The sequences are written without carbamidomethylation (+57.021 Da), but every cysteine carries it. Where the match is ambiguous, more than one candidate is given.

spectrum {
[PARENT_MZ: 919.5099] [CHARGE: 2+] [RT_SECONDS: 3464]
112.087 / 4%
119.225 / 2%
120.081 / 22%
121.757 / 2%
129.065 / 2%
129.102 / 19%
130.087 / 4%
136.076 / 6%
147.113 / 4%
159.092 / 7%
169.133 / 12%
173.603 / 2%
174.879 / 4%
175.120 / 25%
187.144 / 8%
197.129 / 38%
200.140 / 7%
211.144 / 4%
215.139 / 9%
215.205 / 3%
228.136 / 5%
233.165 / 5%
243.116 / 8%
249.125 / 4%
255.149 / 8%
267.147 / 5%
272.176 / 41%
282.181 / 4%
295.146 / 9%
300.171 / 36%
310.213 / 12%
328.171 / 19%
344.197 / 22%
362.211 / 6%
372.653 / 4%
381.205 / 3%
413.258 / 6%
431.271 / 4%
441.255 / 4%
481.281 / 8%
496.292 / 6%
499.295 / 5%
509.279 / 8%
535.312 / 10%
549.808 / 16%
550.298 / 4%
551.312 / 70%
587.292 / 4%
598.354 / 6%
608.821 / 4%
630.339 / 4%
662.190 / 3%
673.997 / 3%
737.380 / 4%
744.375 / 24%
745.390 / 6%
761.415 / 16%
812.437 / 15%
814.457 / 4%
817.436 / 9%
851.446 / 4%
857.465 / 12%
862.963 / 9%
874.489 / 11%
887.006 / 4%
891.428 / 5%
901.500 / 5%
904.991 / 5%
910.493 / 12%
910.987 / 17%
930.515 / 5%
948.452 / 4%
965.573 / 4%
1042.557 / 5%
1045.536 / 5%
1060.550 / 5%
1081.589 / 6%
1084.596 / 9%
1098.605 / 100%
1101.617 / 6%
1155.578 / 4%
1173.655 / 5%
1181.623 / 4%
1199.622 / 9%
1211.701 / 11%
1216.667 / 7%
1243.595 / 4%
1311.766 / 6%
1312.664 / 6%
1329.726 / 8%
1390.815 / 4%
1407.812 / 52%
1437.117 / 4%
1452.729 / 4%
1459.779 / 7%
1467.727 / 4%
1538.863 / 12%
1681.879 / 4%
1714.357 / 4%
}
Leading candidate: WLMPVIPALWEAKAGR
Match probability: 98%
PTMs: none
Chemical formula: C88H136N22O19S
Error: -1.1 ppm
Intensity explained: 40%
Measured neutral mass: 1837.005 Da
Fragment matches:
* 112.087 = imm R-NH3
* 159.092 = imm W
* 175.120 = y1
* 272.176 = a2
* 282.181 = int. IPA
* 300.171 = b2
* 310.213 = int. PVI
* 328.171 = int. MPV
* 431.271 = y4
* 441.255 = int. LMPV
* 549.808 = y10 2+
* 761.415 = y14-NH3 2+
* 817.436 = y7
* 910.987 = p-NH3 2+
* 930.515 = y8
* 1081.589 = y10-NH3
* 1098.605 = y10
* 1211.701 = y11
* 1407.812 = y13
* 1538.863 = y14

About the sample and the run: The sample: run type: standard. Fragmentation used: HCD. Sample: chemically synthesised peptides.